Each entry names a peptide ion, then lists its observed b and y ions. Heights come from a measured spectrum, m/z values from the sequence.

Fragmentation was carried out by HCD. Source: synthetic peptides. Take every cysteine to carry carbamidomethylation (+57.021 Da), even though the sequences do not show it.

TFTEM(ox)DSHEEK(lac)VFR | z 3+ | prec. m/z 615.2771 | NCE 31
175.119 [0.540] = y1
249.123 [0.455] = b2
322.187 [0.264] = y2
350.171 [0.019] = b3
421.256 [0.151] = y3
479.214 [0.019] = b4
483.187 [0.054] = b8^2
508.762 [0.066] = y7^2
552.278 [0.358] = y8^2
609.791 [0.123] = y9^2
621.372 [0.106] = y4
626.249 [0.019] = b5
683.309 [0.497] = y10^2
712.288 [0.028] = b11^2
747.830 [0.187] = y11^2
750.414 [0.179] = y5
798.354 [1.000] = y12^2
871.888 [0.044] = y13^2
879.457 [0.272] = y6
1016.516 [0.132] = y7
1103.548 [0.062] = y8
1218.575 [0.141] = y9
1223.452 [0.011] = b10
1365.610 [0.006] = y10

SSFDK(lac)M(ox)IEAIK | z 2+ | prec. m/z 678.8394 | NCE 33
147.113 [1.000] = y1
175.071 [0.439] = b2
260.197 [0.344] = y2
322.140 [0.030] = b3
331.234 [0.539] = y3
437.167 [0.056] = b4
460.277 [0.561] = y4
460.760 [0.103] = y7^2
518.273 [0.053] = y8^2
573.361 [0.409] = y5
591.807 [0.099] = y9^2
637.283 [0.034] = b5
720.396 [0.555] = y6
784.318 [0.080] = b6
920.512 [0.412] = y7
1035.539 [0.778] = y8
1182.608 [0.184] = y9

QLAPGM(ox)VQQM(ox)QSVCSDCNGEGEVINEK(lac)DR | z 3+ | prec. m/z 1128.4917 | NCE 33
175.119 [0.341] = y1
242.150 [0.302] = b2
290.146 [0.195] = y2
313.187 [0.277] = b3
490.262 [0.346] = y3
733.348 [0.745] = y5
846.432 [0.674] = y6
945.500 [0.489] = y7
1131.564 [1.000] = y9
1317.628 [0.331] = y11

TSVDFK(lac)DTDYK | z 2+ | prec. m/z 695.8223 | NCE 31
147.113 [0.292] = y1
189.087 [0.773] = b2
288.155 [0.160] = b3
310.176 [0.470] = y2
403.182 [0.141] = b4
425.203 [0.239] = y3
483.724 [0.006] = b8^2
494.735 [0.077] = y7^2
526.251 [0.210] = y4
550.251 [0.047] = b5
552.248 [0.037] = y8^2
601.782 [0.031] = y9^2
641.278 [0.439] = y5
750.367 [0.026] = b6
841.394 [0.441] = y6
865.394 [0.014] = b7
988.462 [0.451] = y7
1103.489 [1.000] = y8
1202.558 [0.353] = y9
1289.590 [0.079] = y10

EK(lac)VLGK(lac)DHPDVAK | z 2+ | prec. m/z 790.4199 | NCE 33
147.113 [0.201] = y1
218.150 [0.203] = y2
317.218 [0.145] = y3
330.166 [0.915] = b2
429.234 [0.433] = b3
432.245 [0.079] = y4
519.764 [0.085] = y9^2
529.298 [0.605] = y5
542.318 [0.030] = b4
576.306 [0.093] = y10^2
625.841 [0.070] = y11^2
666.357 [0.361] = y6
725.899 [0.047] = y12^2
781.384 [0.285] = y7
981.500 [0.151] = y8
1038.521 [1.000] = y9
1051.542 [0.098] = b8
1148.595 [0.052] = b9
1151.605 [0.927] = y10
1250.674 [0.614] = y11
1263.622 [0.057] = b10
1433.727 [0.038] = b12

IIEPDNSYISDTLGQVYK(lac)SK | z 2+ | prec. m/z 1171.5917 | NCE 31
147.113 [0.158] = y1
227.175 [0.628] = b2
234.145 [0.457] = y2
356.218 [0.253] = b3
434.261 [0.434] = y3
568.298 [0.090] = b5
597.324 [0.570] = y4
649.335 [0.005] = y11^2
682.341 [0.095] = b6
696.393 [0.377] = y5
769.373 [0.015] = b7
824.451 [0.117] = y6
881.473 [0.472] = y7
887.947 [0.022] = y15^2
932.436 [0.087] = b8
945.460 [0.019] = y16^2
993.986 [1.000] = y17^2
994.557 [0.233] = y8
1045.520 [0.050] = b9
1058.508 [0.017] = y18^2
1095.604 [0.363] = y9
1115.050 [0.015] = y19^2
1132.552 [0.062] = b10
1210.631 [0.136] = y10
1247.579 [0.016] = b11
1297.663 [0.934] = y11
1410.747 [0.437] = y12
1518.732 [0.036] = b14
1573.811 [0.131] = y13
1646.791 [0.021] = b15
1660.843 [0.133] = y14
1774.886 [0.008] = y15
1889.913 [0.013] = y16
1986.965 [0.087] = y17

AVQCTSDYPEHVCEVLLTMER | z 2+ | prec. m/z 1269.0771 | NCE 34
171.113 [0.328] = b2
175.119 [1.000] = y1
299.171 [0.611] = b3
304.162 [0.218] = y2
435.202 [0.259] = y3
536.250 [0.469] = y4
649.334 [0.385] = y5
693.847 [0.174] = y11^2
762.418 [0.388] = y6
861.486 [0.194] = y7
990.529 [0.173] = y8
1150.559 [0.475] = y9
1249.628 [0.213] = y10
1288.526 [0.167] = b11
1386.687 [0.252] = y11
1612.782 [0.529] = y13

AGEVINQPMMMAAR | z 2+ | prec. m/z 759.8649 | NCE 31
129.066 [0.218] = b2
175.119 [0.138] = y1
246.156 [0.055] = y2
258.108 [0.637] = b3
317.193 [0.086] = y3
357.177 [0.413] = b4
404.187 [0.021] = y7^2
448.234 [0.081] = y4
468.217 [0.038] = y8^2
470.261 [0.049] = b5
525.238 [0.005] = y9^2
579.274 [0.040] = y5
584.304 [0.026] = b6
710.315 [0.037] = y6
712.362 [0.046] = b7
807.367 [1.000] = y7
935.426 [0.245] = y8
1049.469 [0.564] = y9
1162.553 [0.293] = y10
1202.537 [0.001] = b11
1261.621 [0.039] = y11